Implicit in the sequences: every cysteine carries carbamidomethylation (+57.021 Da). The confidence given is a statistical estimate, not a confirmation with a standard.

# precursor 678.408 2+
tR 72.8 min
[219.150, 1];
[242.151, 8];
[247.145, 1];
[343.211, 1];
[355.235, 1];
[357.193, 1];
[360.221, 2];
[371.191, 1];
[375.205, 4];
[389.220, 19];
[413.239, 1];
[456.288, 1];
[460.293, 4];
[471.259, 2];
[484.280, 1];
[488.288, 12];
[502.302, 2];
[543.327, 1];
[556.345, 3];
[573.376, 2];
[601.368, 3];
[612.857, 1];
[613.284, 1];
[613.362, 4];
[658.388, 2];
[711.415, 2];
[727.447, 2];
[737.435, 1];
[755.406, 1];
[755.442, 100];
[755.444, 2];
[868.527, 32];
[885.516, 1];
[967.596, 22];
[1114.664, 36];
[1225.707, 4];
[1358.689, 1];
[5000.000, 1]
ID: IQFVIPTTIAPR
Confidence: good
Mods: none; Chemical formula: C64H106N16O16; Theoretical neutral mass: 1354.7973 Da; Share of listed intensity explained: 92%; Neutral mass: 1354.801 Da; Order taken from the database: I1-Q2, A10-R12
Peaks accounted for:
- 755.442: y7
- 1114.664: y10
- 868.527: y8
- 967.596: y9
- 389.220: b3
- 488.288: b4
- 242.151: b2
- 375.205: internal QFV
- 613.362: y11-17^2
- 1225.707: y11-17
- 460.293: a4
- 601.368: b5
- 658.388: y6
- 471.259: b4-17
- 573.376: a5
- 413.239: internal IPTT
- 343.211: y3
- 219.150: internal FV-28
- 456.288: y4
- 737.435: y7-18
- 484.280: internal PTTIA
- 247.145: internal FV
- 612.857: y11-18^2

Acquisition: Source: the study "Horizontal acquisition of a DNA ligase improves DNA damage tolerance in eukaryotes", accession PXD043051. Sample: Adineta vaga. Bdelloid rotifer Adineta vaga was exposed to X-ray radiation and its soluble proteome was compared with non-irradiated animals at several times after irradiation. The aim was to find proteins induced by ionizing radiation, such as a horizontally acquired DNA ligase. Sample details: material: whole animal soluble protein extract. enzyme=trypsin. Data were collected on timsTOF Pro.